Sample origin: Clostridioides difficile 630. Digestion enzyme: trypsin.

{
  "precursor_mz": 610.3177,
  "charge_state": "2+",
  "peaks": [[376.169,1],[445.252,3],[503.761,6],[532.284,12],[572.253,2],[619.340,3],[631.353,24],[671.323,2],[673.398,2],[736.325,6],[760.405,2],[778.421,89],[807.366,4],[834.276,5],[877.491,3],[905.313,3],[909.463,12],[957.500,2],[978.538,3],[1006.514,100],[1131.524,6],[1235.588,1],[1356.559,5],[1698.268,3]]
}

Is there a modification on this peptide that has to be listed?
No, none.

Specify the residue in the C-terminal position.
Arginine, i.e. R.

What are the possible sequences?
  VNPMFVSGNVR (almost certain)

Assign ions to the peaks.
376.169: internal-PMF; 445.252: y4; 503.761: y9^2; 532.284: y5; 572.253: b5-NH3; 631.353: y6; 671.323: b6-NH3; 760.405: y7-H2O; 778.421: y7; 909.463: y8; 1006.514: y9

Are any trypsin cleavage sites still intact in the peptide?
It has none.